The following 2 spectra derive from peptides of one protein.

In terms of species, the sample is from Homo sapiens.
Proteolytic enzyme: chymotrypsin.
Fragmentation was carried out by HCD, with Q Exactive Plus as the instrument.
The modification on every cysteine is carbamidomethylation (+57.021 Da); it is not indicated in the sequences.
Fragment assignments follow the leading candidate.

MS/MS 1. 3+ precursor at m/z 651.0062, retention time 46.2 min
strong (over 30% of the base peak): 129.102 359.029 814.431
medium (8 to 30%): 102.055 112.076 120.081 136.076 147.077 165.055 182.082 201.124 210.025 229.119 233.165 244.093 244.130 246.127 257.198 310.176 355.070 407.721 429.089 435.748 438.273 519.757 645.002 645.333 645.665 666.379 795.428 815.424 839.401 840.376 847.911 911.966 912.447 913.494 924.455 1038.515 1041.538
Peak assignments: 129.10 [b2^2], 814.43 [b7], 645.67 [precursor-NH3^3 iso1], 136.08 [immonium Y], 913.49 [b8], 182.08 [y1], 147.08 [y2-NH3^2], 438.27 [y3], 310.18 [y2], 847.91 [y14^2], 1038.52 [y8], 407.72 [b7^2], 795.43 [y6], 666.38 [y5], 645.33 [precursor-NH3^3], 911.97 [y15^2], 924.46 [y7], 244.09 [NE internal], 839.40 [y14-NH3^2], 229.12 [LD internal], 257.20 [b2], 645.00 [precursor-H2O^3], 102.06 [immonium E], 519.76 [y8^2], 201.12 [LD-CO internal], 244.13 [DK internal]
Proposed sequence: KKEAELDVNEELDKKY - very strong

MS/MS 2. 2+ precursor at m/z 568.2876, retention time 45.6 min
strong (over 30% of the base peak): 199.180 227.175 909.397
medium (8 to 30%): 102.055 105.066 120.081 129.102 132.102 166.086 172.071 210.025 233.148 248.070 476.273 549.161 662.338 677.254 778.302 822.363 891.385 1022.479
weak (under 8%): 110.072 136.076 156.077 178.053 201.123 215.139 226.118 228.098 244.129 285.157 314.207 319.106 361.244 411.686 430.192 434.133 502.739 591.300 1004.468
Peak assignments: 199.18 [a2], 909.40 [y8], 227.18 [b2], 662.34 [y6], 248.07 [SC internal], 1022.48 [y9], 891.39 [y8-H2O], 132.10 [y1], 233.15 [y2], 476.27 [y4], 822.36 [y7], 361.24 [y3], 434.13 [SCAD internal], 591.30 [y5], 244.13 [DK internal], 319.11 [SCA internal], 430.19 [ADDK internal], 411.69 [y7^2], 201.12 [LS internal], 1004.47 [b9], 314.21 [b3], 215.14 [y2-H2O], 502.74 [b9^2]
Proposed sequence: ILSCADDKTL - very strong

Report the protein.
Platelet-activating factor acetylhydrolase IB subunit beta (PAFAH1B1, P43034).

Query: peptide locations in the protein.
KKEAELDVNEELDKKY (32-47), ILSCADDKTL (353-362).

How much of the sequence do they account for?
Out of 410 residues, 26; that is 6%.